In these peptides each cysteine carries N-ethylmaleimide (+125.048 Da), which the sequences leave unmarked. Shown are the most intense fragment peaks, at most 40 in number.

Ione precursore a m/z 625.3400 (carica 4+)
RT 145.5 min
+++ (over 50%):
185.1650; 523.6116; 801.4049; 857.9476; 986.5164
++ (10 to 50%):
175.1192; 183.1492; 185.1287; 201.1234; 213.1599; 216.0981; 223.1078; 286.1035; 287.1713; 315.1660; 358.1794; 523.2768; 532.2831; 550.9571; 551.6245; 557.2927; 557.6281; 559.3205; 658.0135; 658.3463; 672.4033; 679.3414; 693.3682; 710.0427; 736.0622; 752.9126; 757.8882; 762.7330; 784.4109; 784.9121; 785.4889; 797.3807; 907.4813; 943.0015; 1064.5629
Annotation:
175.1192 → y1
693.3682 → y12 2+
757.8882 → y13 2+
801.4049 → y14 2+
857.9476 → y15 2+
907.4813 → y16 2+
943.0015 → y17 2+
986.5164 → y18 2+
658.0135 → y18 3+
1064.5629 → y20 2+
710.0427 → y20 3+
762.7330 → y22 3+
213.1599 → b2
185.1650 → a2
201.1234 → internal-IS
216.0981 → internal-SAG
315.1660 → internal-SAGV
658.3463 → y18 3+ 13C
Putative peptide: VISAGVSAVLSEPEKPGGDNFLRR
Reliability: 0.90
Formula: C109H180N32O35
Monoisotopic mass: 2497.3289 Da
Error: +0.8 ppm
Matched intensity: 59%
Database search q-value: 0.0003
Species: Drosophila melanogaster

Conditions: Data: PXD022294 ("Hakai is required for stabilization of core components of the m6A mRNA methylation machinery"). Organism(s): Drosophila melanogaster. Recorded for this sample: strain: S2R+; material: cells; genotype: control knockdown (lacZ dsRNA). Proteolytic enzyme: trypsin. Spectra were recorded on Q Exactive Plus using HCD fragmentation.